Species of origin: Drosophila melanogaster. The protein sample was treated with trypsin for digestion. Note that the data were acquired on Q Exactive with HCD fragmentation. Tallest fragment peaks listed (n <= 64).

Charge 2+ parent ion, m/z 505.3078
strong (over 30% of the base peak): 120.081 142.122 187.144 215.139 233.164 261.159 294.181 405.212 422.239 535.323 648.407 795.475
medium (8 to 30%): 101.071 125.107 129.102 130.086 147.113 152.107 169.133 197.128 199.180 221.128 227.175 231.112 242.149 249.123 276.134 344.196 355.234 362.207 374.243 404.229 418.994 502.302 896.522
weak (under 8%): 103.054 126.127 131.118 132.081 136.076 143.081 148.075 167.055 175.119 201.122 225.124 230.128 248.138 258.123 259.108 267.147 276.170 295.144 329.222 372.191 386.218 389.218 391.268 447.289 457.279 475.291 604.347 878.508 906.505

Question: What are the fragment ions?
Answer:
| m/z | ion |
|---|---|
| 101.071 | imm Q |
| 120.081 | imm F |
| 129.102 | y1-18 |
| 130.086 | y1-17 |
| 147.113 | y1 |
| 187.144 | a2 |
| 197.128 | b2-18 |
| 199.180 | int(LI-28) |
| 215.139 | b2 |
| 221.128 | int(TF-28) |
| 227.175 | int(LI) |
| 231.112 | int(TF-18) |
| 233.164 | int(FL-28) |
| 242.149 | int(IQ) |
| 248.138 | int(QF-28) |
| 249.123 | int(TF) |
| 261.159 | int(FL) |
| 276.134 | int(QF) |
| 276.170 | y2-18 |
| 294.181 | y2 |
| 344.196 | b3-18 |
| 355.234 | int(LIQ) |
| 362.207 | b3 |
| 374.243 | int(FLI) |
| 389.218 | int(IQF) |
| 404.229 | y3-18 |
| 405.212 | y3-17 |
| 422.239 | y3 |
| 457.279 | b4-18 |
| 475.291 | b4 |
| 502.302 | int(FLIQ) |
| 535.323 | y4 |
| 648.407 | y5 |
| 795.475 | y6 |
| 878.508 | y7-18 |
| 896.522 | y7 |

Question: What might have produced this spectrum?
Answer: LTFLIQFK
Posterior probability: 0.99

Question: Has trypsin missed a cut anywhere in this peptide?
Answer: No, none.

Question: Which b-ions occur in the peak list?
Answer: b2, b3 and b4.

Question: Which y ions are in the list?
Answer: y1, y2, y3, y4, y5, y6 and y7.